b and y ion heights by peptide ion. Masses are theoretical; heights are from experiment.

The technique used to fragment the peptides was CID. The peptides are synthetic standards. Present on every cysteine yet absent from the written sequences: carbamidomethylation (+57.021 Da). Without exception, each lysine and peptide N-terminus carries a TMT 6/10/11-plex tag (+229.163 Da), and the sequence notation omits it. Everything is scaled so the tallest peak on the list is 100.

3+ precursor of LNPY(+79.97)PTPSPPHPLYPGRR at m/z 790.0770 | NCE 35
m/z 331.220, intensità 6 [y(2)]
m/z 343.254, intensità 18 [b(1)]
m/z 388.242, intensità 5 [y(3)]
m/z 429.751, intensità 33 [y(7)++]
m/z 457.297, intensità 80 [b(2)]
m/z 485.294, intensità 34 [y(4)]
m/z 498.280, intensità 16 [y(8)++]
m/z 546.807, intensità 11 [y(9)++]
m/z 554.350, intensità 11 [b(3)]
m/z 595.333, intensità 92 [y(10)++]
m/z 648.358, intensità 27 [y(5)]
m/z 737.899, intensità 55 [y(13)++]
m/z 755.868, intensità 40 [b(11)++]
m/z 761.442, intensità 38 [y(6)]
m/z 797.380, intensità 15 [b(4)]
m/z 804.395, intensità 9 [b(12)++]
m/z 858.494, intensità 41 [y(7)]
m/z 860.937, intensità 33 [b(13)++]
m/z 894.432, intensità 4 [b(5)]
m/z 907.941, intensità 33 [y(15)++]
m/z 942.468, intensità 100 [b(14)++]
m/z 956.467, intensità 73 [y(16)++]
m/z 990.995, intensità 11 [b(15)++]
m/z 995.553, intensità 24 [y(8)]
m/z 1013.488, intensità 31 [y(17)++]
m/z 1019.505, intensità 11 [b(16)++]
m/z 1092.606, intensità 6 [y(9)]
m/z 1097.556, intensità 54 [b(17)++]
m/z 1179.565, intensità 12 [b(8)]
m/z 1189.659, intensità 6 [y(10)]
m/z 1276.691, intensità 5 [y(11)]
m/z 1510.729, intensità 6 [b(11)]

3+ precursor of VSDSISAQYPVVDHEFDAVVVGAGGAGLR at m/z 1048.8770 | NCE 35
m/z 301.174, intensità 4 [y(7)++]
m/z 329.239, intensità 7 [b(1)]
m/z 345.224, intensità 7 [y(3)]
m/z 379.219, intensità 1 [y(9)++]
m/z 416.271, intensità 7 [b(2)]
m/z 428.754, intensità 7 [y(10)++]
m/z 473.283, intensità 8 [y(5)]
m/z 530.305, intensità 17 [y(6)]
m/z 531.298, intensità 39 [b(3)]
m/z 571.320, intensità 5 [y(13)++]
m/z 601.342, intensità 7 [y(7)]
m/z 618.330, intensità 10 [b(4)]
m/z 644.854, intensità 5 [y(14)++]
m/z 658.363, intensità 69 [y(8)]
m/z 709.375, intensità 5 [y(15)++]
m/z 731.414, intensità 19 [b(5)]
m/z 757.432, intensità 61 [y(9)]
m/z 777.905, intensità 30 [y(16)++]
m/z 818.446, intensità 24 [b(6)]
m/z 835.418, intensità 14 [y(17)++]
m/z 856.500, intensità 75 [y(10)]
m/z 864.444, intensità 20 [b(14)++]
m/z 884.952, intensità 12 [y(18)++]
m/z 889.483, intensità 19 [b(7)]
m/z 928.965, intensità 79 [b(15)++]
m/z 934.487, intensità 14 [y(19)++]
m/z 955.568, intensità 36 [y(11)]
m/z 983.013, intensità 55 [y(20)++]
m/z 1002.499, intensità 42 [b(16)++]
m/z 1017.541, intensità 100 [b(8)]
m/z 1026.605, intensità 99 [y(12)]
m/z 1060.013, intensità 46 [b(17)++]
m/z 1064.545, intensità 14 [y(21)++]
m/z 1095.531, intensità 32 [b(18)++]
m/z 1128.574, intensità 6 [y(22)++]
m/z 1141.632, intensità 38 [y(13)]
m/z 1145.065, intensità 52 [b(19)++]
m/z 1180.605, intensità 81 [b(9)]
m/z 1194.600, intensità 57 [b(20)++]
m/z 1207.609, intensità 11 [y(24)++]
m/z 1244.134, intensità 23 [b(21)++]
m/z 1264.151, intensità 6 [y(25)++]
m/z 1272.645, intensità 13 [b(22)++]
m/z 1277.657, intensità 2 [b(10)]
m/z 1288.701, intensità 63 [y(14)]
m/z 1307.667, intensità 62 [y(26)++]
m/z 1308.163, intensità 26 [b(23)++]
m/z 1336.674, intensità 12 [b(24)++]
m/z 1365.180, intensità 6 [y(27)++]
m/z 1376.726, intensità 18 [b(11)]
m/z 1400.703, intensità 12 [b(26)++]
m/z 1408.696, intensità 23 [y(28)++]
m/z 1417.743, intensità 31 [y(15)]
m/z 1429.214, intensità 7 [b(27)++]
m/z 1475.794, intensità 23 [b(12)]
m/z 1485.756, intensità 24 [b(28)++]
m/z 1554.802, intensità 30 [y(16)]
m/z 1590.821, intensità 25 [b(13)]
m/z 1669.829, intensità 23 [y(17)]
m/z 1768.898, intensità 8 [y(18)]
m/z 1867.966, intensità 8 [y(19)]
m/z 1965.019, intensità 8 [y(20)]

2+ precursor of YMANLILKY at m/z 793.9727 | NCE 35
m/z 393.234, intensità 21 [b(1)]
m/z 496.821, intensità 2 [y(6)++]
m/z 524.274, intensità 20 [b(2)]
m/z 539.339, intensità 27 [y(2)]
m/z 595.311, intensità 18 [b(3)]
m/z 652.423, intensità 39 [y(3)]
m/z 703.436, intensità 100 [b(8)++]
m/z 709.354, intensità 32 [b(4)]
m/z 765.507, intensità 31 [y(4)]
m/z 822.438, intensità 34 [b(5)]
m/z 878.591, intensità 12 [y(5)]
m/z 935.522, intensità 38 [b(6)]
m/z 992.634, intensità 19 [y(6)]
m/z 1048.606, intensità 23 [b(7)]
m/z 1063.671, intensità 22 [y(7)]
m/z 1194.712, intensità 24 [y(8)]